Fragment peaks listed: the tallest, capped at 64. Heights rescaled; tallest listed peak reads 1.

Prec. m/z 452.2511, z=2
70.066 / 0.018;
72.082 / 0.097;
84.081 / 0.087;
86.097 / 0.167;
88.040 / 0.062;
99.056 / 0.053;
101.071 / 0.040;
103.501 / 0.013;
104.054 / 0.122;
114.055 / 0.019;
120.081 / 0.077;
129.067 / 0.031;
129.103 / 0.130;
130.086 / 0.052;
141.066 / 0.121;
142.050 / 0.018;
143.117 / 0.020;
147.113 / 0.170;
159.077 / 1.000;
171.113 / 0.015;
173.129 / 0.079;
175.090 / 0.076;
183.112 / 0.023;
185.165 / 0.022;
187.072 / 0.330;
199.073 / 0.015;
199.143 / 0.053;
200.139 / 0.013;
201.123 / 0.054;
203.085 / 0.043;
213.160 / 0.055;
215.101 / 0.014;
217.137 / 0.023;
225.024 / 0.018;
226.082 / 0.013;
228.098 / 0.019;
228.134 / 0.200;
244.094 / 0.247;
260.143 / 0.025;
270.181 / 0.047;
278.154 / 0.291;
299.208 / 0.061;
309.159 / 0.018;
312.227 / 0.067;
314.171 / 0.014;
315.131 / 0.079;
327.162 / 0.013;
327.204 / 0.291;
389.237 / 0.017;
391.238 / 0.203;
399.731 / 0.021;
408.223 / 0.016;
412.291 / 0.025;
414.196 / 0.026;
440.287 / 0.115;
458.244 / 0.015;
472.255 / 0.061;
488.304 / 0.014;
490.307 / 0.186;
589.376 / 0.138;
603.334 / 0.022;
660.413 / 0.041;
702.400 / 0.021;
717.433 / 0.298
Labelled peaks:
y1+ +K 147.113
y2+ +M 278.154
y3+ +I 391.238
y4+ +V 490.307
y5+ +V 589.376
y6+ +A 660.413
y7+ +G 717.433
b2+ +DA 187.072
b3+ +G 244.094
b4+ +A 315.131
b5+ +V 414.196
y1-H2O+ 129.103
y1-NH3+ 130.086
y2-H2O+ 260.143
b3-H2O+ 226.082
a1+ 88.040
a2+ 159.077
int(AG-CO) 101.071
int(AG) 129.067
int(AV-CO) 143.117
int(AV) 171.113
int(VI-CO) 185.165
int(VV) 199.143
int(VI) 213.160
int(GAV) 228.134
int(AVV) 270.181
int(VVI) 312.227
int(GAVV) 327.204
immonium V 72.082
immonium K-NH3 84.081
immonium L/I 86.097
immonium M 104.054
Likeliest peptide: DAGAVVIMK
Match confidence: 99%
Alternative assignments: -
Modifications: none | Elemental formula: C39H70N10O12S | Calculated mass: 902.4895 Da | Precursor mass error: -2.1 ppm | Cleavages seen: 7 of 8 | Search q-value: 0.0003 | From protein: HAD-superfamily hydrolase (BJF96_g6066, A0A2J8D7C1) | Protein positions: 220-228 | Taxon: Verticillium dahliae | Order not fixed by the main ion series: D1-A2

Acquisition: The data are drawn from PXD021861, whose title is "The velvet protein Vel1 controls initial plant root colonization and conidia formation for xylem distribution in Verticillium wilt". The specimen is from Verticillium dahliae JR2. Conditions of this sample: strain: JR2; material: mycelium; medium: potato dextrose medium; time: 72 h growth; extract: GFP-Trap affinity pull-down. Proteolysis was carried out with trypsin. Mass spectrometer: Q Exactive HF. Multiply charged fragments may be listed at their singly charged m/z, since the data were charge-deconvoluted.